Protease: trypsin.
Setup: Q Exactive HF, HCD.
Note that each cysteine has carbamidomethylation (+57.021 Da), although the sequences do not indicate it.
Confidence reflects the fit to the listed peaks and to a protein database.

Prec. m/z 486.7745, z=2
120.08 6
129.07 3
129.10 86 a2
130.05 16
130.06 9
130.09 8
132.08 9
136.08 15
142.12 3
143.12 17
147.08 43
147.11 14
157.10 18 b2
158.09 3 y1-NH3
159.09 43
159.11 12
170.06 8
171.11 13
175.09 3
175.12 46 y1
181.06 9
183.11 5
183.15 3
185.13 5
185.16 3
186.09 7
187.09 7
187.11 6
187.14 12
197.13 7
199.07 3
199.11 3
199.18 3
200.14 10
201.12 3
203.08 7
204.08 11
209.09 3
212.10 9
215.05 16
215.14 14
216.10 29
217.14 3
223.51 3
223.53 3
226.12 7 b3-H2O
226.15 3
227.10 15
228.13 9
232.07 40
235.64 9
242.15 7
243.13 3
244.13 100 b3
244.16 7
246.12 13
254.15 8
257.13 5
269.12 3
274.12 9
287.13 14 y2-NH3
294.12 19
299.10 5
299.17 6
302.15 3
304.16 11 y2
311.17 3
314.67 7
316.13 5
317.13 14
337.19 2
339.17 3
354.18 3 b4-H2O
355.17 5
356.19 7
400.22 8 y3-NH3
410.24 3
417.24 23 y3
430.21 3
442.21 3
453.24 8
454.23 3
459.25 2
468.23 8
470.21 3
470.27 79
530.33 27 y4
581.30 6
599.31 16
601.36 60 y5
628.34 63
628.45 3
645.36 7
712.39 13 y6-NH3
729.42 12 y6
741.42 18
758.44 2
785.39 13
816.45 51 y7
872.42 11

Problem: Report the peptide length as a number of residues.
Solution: Peptide length = 9 residues.

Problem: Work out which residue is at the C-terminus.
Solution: Arginine [R].

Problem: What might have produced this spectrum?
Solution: GVSQALLER, 0.99

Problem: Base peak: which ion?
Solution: The peak at m/z 244.13 comes from b3, that is, the first 3 residues (GVS), charge 1+.

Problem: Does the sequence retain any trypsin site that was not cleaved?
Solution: No.

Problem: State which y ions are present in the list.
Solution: y1, y2, y3, y4, y5, y6 and y7.